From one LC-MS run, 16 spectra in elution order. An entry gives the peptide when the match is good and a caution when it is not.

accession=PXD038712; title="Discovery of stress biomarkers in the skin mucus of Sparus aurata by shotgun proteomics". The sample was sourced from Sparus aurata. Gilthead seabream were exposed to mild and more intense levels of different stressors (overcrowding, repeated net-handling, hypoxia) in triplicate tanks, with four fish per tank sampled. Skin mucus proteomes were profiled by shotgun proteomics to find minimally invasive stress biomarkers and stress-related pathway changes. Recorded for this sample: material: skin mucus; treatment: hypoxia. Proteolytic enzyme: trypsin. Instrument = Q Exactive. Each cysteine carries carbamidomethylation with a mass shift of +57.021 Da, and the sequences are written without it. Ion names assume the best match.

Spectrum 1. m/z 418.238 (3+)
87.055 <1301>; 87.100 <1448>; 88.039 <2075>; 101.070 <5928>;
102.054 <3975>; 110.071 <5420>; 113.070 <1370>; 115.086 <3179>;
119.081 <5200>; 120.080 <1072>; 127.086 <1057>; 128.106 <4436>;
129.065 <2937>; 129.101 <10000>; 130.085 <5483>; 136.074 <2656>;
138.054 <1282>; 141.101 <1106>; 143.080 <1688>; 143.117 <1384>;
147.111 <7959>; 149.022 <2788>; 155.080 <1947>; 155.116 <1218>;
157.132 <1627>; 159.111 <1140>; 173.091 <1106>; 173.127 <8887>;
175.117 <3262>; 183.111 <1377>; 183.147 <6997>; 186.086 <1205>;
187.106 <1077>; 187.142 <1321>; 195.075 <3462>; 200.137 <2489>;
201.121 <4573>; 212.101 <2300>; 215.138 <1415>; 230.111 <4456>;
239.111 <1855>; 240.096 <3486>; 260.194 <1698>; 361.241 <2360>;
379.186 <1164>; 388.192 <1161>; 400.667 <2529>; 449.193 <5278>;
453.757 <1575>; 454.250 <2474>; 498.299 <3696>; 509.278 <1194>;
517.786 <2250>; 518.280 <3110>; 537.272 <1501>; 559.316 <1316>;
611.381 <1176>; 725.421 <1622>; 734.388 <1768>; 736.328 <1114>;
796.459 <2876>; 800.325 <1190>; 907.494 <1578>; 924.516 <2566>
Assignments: no ion series assigned
Possible sequences: no confident match
Precursor neutral mass: 1251.692 Da

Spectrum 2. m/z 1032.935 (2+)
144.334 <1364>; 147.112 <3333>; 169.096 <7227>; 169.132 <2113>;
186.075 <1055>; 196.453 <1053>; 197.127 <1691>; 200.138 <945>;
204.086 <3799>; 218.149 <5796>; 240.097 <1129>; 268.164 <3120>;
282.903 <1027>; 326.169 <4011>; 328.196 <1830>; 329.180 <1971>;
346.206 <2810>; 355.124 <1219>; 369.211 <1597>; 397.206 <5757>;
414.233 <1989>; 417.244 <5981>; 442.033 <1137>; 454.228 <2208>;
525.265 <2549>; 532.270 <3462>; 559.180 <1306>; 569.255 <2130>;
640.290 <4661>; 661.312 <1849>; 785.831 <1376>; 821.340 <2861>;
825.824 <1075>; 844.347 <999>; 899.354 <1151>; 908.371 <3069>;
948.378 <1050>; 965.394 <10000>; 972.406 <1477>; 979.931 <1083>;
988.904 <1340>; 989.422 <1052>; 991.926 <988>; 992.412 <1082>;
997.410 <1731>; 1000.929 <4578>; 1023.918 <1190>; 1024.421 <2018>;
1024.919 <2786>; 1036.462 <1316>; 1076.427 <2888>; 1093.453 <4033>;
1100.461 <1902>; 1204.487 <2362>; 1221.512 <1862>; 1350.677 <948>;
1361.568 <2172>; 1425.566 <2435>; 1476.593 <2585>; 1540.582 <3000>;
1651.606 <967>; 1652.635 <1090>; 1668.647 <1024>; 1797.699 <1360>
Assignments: no ion series assigned
Possible sequences: no confident match
Precursor neutral mass: 2063.855 Da

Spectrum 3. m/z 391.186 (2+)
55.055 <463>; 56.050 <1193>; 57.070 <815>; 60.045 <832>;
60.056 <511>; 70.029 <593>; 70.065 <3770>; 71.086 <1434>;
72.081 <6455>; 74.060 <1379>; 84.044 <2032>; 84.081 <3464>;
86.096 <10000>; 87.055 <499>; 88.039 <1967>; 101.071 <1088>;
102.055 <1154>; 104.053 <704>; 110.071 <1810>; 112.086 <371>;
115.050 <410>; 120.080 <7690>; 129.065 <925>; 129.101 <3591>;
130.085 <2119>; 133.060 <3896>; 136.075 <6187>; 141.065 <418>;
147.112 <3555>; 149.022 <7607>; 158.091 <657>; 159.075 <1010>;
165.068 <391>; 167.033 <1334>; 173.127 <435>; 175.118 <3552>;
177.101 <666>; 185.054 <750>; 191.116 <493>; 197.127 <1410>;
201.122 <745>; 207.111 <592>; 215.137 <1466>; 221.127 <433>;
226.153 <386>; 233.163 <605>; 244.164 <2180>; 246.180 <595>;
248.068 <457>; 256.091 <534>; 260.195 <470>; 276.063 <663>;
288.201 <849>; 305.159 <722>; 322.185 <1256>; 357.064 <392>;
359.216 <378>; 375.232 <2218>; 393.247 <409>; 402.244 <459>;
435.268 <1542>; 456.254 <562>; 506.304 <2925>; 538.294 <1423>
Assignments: no ion series assigned
Possible sequences: no peptide assigned
Precursor neutral mass: 780.357 Da

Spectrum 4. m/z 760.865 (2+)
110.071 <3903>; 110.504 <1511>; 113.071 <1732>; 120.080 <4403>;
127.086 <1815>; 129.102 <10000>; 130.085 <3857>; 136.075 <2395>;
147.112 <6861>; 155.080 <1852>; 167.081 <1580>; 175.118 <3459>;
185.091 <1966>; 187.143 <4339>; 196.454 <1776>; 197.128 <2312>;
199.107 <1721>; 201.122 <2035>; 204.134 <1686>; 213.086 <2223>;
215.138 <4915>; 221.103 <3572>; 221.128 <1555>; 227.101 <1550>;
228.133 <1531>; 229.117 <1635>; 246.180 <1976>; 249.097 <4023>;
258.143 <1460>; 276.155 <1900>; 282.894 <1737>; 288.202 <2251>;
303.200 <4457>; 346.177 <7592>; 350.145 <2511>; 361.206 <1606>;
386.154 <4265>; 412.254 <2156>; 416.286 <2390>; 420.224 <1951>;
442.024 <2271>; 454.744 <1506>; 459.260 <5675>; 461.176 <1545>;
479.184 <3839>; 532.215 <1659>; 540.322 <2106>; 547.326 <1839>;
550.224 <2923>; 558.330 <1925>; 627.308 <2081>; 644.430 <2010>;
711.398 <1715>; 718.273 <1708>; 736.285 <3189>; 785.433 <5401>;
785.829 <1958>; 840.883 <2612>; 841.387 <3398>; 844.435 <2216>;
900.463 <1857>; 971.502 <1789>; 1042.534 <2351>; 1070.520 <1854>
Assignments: no ion series assigned
Possible sequences: no peptide assigned
Precursor neutral mass: 1519.715 Da

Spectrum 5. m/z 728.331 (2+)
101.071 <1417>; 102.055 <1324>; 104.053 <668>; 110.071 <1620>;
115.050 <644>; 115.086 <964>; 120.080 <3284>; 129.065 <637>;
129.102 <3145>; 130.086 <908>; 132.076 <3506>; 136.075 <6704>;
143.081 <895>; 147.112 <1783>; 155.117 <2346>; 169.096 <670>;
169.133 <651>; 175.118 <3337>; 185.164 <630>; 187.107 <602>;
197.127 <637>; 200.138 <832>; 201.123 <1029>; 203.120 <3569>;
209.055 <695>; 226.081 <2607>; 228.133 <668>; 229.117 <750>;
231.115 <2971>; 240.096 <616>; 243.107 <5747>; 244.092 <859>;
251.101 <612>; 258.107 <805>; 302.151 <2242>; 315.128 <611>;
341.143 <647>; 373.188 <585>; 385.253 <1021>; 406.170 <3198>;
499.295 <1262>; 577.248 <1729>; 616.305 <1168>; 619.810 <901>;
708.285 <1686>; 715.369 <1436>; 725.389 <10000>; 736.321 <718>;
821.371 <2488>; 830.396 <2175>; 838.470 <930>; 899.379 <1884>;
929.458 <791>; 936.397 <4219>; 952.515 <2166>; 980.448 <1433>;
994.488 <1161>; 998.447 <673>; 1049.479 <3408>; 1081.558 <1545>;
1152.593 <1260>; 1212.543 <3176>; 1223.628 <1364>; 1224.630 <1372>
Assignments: no ion series assigned
Possible sequences: unassigned
Precursor neutral mass: 1454.647 Da
Several fragments fit a peptide of similar m/z: VMAAENIPENPLR, charge 2, m/z 727.38; its peaks: y(1) 175.12, b(2) 231.12, b(3) 302.15, b(4) 373.19, y(3) 385.25, y(4) 499.30, y(6) 725.39, y(8) 952.52, y(9) 1081.56, y(10) 1152.59

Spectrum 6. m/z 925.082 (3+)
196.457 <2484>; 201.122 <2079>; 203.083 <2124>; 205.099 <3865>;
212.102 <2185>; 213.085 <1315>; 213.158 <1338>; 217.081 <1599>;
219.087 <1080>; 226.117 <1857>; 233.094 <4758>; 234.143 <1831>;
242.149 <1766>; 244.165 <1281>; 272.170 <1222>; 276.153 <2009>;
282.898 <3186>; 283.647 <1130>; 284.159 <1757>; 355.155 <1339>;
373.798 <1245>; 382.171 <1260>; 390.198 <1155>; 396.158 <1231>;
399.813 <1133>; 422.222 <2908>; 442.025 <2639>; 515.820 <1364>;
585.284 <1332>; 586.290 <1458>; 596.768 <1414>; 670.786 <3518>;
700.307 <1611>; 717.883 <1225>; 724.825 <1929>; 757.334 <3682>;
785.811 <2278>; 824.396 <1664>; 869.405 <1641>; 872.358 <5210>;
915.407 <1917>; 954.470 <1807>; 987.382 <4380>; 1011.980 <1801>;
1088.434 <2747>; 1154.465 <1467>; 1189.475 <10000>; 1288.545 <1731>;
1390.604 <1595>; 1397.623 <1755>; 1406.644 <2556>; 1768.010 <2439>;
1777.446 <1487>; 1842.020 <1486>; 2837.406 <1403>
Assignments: no ion series assigned
Possible sequences: no reliable match
Precursor neutral mass: 2772.224 Da

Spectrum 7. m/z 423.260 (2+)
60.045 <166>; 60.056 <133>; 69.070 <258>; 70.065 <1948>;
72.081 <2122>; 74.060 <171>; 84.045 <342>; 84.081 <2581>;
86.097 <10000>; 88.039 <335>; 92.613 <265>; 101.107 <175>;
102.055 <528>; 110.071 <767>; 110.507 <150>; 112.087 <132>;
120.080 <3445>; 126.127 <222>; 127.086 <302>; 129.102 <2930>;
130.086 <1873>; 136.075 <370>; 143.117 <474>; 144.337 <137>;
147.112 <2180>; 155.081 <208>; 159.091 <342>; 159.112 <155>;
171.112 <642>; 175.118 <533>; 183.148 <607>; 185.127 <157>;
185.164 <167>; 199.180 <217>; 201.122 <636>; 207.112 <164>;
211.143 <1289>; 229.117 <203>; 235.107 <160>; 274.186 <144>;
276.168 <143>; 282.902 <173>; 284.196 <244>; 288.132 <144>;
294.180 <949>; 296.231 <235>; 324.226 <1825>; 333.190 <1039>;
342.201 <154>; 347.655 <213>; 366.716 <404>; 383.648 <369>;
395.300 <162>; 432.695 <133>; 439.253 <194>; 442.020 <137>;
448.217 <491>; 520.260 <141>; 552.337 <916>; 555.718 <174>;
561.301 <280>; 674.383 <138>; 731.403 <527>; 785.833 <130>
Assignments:
70.07 imm. P
84.08 imm. K-NH3
86.10 imm. L/I
88.04 imm. D
101.11 imm. K
120.08 imm. F
129.10 y(1)-H2O
130.09 y(1)-NH3
147.11 y(1)
183.15 a(2)
201.12 internal ID-CO
211.14 b(2)
229.12 internal ID
276.17 y(2)-H2O
294.18 y(2)
296.23 a(3)
324.23 b(3)
342.20 internal IID
366.72 y(6)++
439.25 internal PIID
552.34 b(5)
Possible sequences:
  LPIIDFK, probability 25%
  LPLLDFK, probability 25%
The I/L forms fit the peaks equally well.
Precursor neutral mass: 844.505 Da

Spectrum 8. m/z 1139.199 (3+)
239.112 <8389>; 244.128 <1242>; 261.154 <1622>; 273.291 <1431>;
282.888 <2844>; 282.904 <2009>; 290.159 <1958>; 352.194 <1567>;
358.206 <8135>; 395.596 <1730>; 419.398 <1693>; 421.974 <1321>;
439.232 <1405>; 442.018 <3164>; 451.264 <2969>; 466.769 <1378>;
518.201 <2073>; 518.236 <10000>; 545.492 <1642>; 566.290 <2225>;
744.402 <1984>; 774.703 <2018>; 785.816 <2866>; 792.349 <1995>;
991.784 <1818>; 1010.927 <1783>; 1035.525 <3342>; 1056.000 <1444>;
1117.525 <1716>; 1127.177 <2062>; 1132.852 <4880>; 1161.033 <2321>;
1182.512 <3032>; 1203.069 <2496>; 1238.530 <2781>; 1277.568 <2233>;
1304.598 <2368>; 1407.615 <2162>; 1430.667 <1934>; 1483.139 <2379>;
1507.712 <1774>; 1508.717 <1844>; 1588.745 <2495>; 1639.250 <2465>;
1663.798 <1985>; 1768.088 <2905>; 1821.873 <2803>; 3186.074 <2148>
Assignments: no ion series assigned
Possible sequences: unidentified
Precursor neutral mass: 3414.575 Da
Several fragments fit a peptide of similar m/z: HTIVDENSNGNGPAWASGVNKDDYQLICPNK, charge 3, m/z 1138.53; its peaks: b(2) 239.11, y(2) 261.15, y(3) 358.21, b(4) 451.26, y(4) 518.24, b(5) 566.29, y(6) 744.40, y(8) 1035.53, y(12) 1507.71, y(16) 1821.87

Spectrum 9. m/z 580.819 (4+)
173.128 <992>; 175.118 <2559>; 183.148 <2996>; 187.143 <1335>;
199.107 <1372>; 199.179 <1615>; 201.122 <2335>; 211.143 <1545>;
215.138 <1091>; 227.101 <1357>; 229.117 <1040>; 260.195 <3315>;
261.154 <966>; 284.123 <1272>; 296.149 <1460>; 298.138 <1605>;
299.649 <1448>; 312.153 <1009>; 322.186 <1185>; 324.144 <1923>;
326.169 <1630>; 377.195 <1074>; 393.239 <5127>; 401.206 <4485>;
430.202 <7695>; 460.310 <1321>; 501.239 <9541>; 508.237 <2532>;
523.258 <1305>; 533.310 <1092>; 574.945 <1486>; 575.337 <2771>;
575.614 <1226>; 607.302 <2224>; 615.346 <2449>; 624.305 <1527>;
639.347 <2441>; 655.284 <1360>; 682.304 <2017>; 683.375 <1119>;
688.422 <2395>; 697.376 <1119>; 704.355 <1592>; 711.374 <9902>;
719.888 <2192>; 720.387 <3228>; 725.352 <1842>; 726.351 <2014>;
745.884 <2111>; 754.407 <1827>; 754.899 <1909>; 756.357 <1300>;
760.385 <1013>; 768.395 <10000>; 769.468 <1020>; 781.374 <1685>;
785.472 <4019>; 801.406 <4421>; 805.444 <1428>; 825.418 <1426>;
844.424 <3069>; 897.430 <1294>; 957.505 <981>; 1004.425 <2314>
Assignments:
173.13 internal TV-CO
183.15 internal PL-CO
201.12 internal TV
211.14 internal PL
229.12 internal LD
260.20 y(2)
284.12 internal DAP
299.65 b(6)++
326.17 internal PLD
393.24 y(7)++
430.20 b(4)
460.31 y(4)
501.24 b(5)
533.31 b(10)++
575.34 y(5)
639.35 b(12)++
683.38 a(7)
688.42 y(6)
697.38 y(13)-H2O++
711.37 b(7)
768.40 b(15)++
785.47 y(7)
805.44 y(15)++
Possible sequences:
  RSADAPLVVRPDSGNPLDTVLK, probability 99%
Formula: C100H170N30O33
Share of listed intensity explained: 51%
Precursor neutral mass: 2319.247 Da
Order not fixed by the main ion series: R1-D4, V8-R10, P11-D12, S13-N15, T19-V20, L21-K22

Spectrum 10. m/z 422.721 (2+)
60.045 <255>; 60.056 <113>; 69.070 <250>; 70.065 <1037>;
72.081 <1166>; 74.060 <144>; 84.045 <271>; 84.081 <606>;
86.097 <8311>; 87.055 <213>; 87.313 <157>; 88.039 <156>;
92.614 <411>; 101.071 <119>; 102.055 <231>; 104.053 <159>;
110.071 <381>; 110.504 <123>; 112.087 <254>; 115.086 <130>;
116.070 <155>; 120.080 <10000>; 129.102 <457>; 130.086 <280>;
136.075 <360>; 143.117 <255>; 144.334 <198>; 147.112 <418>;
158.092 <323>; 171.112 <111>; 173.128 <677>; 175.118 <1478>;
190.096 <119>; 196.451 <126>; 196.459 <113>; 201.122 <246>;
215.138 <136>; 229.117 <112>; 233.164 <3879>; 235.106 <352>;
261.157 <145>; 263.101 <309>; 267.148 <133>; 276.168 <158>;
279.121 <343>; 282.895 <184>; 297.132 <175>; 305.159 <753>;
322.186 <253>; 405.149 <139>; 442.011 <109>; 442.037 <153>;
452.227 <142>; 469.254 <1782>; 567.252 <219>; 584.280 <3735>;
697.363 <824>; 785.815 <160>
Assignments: no ion series assigned
Possible sequences: unknown
Precursor neutral mass: 843.427 Da

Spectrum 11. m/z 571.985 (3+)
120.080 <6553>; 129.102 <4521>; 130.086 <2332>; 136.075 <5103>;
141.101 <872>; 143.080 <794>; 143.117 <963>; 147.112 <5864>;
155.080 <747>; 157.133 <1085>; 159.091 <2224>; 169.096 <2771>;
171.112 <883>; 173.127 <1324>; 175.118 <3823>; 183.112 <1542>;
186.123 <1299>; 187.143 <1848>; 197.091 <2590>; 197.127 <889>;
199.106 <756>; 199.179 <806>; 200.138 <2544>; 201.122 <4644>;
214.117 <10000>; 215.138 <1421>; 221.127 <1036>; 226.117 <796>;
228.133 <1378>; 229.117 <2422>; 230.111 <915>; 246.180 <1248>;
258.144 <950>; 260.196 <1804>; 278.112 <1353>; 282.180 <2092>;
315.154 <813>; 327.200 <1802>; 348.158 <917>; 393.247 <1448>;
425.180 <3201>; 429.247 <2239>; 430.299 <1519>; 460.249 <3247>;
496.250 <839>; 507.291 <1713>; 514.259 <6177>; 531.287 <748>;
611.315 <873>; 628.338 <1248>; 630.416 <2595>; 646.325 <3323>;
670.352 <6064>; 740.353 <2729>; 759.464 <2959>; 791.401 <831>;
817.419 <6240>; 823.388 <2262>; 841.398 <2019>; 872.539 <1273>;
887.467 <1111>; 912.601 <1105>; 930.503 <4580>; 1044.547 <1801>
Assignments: no ion series assigned
Possible sequences: unknown
Precursor neutral mass: 1712.933 Da

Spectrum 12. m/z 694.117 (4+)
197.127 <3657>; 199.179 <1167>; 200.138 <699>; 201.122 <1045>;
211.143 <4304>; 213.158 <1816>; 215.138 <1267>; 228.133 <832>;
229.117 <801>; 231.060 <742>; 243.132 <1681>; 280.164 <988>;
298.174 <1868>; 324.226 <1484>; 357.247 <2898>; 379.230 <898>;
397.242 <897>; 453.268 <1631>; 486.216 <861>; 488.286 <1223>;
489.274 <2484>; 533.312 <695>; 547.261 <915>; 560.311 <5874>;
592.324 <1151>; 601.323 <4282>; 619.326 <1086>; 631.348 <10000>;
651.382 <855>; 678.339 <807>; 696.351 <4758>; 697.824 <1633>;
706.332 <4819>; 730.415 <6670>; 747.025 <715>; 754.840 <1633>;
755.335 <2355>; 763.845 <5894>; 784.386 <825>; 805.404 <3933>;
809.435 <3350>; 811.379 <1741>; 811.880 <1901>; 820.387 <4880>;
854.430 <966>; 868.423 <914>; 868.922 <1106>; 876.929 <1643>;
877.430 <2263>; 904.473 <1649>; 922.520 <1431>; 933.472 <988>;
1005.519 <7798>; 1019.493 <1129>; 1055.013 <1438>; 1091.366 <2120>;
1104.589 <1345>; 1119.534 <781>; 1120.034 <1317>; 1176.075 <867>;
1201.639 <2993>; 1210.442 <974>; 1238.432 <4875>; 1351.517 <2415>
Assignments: no ion series assigned
Possible sequences: unknown
Precursor neutral mass: 2772.439 Da

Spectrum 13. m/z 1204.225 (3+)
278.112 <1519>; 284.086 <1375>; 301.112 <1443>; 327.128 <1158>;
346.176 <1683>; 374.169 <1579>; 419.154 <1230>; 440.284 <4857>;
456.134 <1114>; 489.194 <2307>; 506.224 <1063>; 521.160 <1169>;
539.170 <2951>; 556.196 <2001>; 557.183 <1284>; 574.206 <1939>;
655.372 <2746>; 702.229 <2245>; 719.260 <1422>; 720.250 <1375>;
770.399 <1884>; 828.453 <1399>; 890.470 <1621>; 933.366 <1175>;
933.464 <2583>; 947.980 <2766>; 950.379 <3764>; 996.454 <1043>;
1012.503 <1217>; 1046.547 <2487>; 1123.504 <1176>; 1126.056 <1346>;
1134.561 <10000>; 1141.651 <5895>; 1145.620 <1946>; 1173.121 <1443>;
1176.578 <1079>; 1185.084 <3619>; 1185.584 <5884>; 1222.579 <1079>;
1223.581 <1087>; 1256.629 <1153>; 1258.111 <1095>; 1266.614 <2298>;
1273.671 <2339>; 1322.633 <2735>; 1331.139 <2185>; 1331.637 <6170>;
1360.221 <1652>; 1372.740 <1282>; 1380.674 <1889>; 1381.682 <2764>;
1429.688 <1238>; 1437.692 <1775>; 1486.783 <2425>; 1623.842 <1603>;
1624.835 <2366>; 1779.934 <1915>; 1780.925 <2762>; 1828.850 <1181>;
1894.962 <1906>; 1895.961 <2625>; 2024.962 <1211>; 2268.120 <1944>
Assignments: no ion series assigned
Possible sequences: no reliable match
Precursor neutral mass: 3609.653 Da

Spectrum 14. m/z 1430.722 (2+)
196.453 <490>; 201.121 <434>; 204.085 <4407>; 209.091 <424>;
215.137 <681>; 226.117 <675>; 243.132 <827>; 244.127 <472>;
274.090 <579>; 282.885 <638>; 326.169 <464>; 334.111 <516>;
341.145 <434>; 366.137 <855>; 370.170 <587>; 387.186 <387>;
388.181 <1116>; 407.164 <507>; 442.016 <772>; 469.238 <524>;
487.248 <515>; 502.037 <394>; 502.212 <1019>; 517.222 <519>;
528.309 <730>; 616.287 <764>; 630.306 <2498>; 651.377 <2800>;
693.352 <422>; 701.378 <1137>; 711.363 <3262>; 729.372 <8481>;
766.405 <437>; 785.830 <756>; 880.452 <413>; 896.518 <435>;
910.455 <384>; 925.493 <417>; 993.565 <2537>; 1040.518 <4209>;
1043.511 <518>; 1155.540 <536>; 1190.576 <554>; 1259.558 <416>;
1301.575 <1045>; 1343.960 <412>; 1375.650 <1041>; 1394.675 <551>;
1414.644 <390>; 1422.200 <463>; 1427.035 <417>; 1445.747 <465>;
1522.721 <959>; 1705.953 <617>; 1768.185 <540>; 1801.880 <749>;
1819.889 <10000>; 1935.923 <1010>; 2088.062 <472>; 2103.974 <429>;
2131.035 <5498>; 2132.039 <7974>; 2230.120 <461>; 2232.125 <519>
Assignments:
201.12 internal SL
215.14 a(2)
243.13 b(2)
244.13 internal DK
387.19 b(4)
388.18 internal GSDK
502.21 b(5)
630.31 b(6)
651.38 y(5)
701.38 a(7)
711.36 b(7)-H2O
729.37 b(7)
766.41 y(6)
880.45 y(8)
910.46 y(16)++
925.49 b(9)
1040.52 b(10)
1043.51 y(9)
1190.58 y(10)
1375.65 y(12)
1522.72 y(13)
1801.88 y(16)-H2O
1819.89 y(16)
2131.04 y(19)
2132.04 y(19) 13C
2230.12 y(20)
Possible sequences:
  IEGSDKVPVDPSLFGQFYGGDSYIIR as its M+1 isotope, probability 90%
Formula: C131H195N31O41
Share of listed intensity explained: 68%
Precursor neutral mass: 2859.429 Da (M+1 peak)
Order not fixed by the main ion series: I1-E2, G3-S4, P8-V9, P11-L13, G15-Q16, S22-R26

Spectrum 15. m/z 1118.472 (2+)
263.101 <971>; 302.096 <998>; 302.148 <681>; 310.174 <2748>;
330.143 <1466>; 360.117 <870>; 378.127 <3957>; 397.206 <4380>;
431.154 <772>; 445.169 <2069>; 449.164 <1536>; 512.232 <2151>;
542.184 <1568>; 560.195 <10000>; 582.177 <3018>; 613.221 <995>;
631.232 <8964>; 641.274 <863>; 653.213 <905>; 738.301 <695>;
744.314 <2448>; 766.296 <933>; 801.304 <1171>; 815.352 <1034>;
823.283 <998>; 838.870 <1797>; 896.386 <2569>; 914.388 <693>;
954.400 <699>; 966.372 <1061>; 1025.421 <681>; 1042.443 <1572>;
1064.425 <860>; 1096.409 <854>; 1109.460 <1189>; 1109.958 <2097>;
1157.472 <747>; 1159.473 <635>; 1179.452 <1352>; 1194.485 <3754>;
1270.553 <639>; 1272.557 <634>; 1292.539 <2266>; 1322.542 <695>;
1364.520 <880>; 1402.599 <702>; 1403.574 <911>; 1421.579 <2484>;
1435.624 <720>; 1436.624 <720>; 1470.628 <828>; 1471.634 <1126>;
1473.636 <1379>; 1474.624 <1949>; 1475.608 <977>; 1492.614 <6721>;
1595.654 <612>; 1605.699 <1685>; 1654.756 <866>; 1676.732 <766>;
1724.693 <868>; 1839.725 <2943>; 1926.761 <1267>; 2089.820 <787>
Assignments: no ion series assigned
Possible sequences: none found
Precursor neutral mass: 2234.929 Da

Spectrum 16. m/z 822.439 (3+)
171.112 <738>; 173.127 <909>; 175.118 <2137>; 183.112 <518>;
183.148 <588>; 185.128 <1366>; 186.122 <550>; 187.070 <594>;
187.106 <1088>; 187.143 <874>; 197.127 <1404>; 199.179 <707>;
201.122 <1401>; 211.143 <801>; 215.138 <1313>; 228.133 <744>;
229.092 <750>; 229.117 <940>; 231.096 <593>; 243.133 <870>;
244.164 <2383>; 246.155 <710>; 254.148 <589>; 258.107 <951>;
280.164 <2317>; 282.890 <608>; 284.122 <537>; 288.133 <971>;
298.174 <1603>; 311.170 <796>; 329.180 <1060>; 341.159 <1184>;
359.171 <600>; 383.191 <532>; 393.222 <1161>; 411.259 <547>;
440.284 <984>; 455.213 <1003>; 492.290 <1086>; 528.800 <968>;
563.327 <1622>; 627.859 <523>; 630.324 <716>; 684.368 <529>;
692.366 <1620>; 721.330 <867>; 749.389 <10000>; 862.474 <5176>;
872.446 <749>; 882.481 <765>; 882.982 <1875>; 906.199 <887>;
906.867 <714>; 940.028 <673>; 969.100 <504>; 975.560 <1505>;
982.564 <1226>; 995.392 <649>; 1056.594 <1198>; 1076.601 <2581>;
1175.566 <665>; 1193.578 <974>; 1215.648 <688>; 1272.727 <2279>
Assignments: no ion series assigned
Possible sequences: no confident match
Precursor neutral mass: 2464.295 Da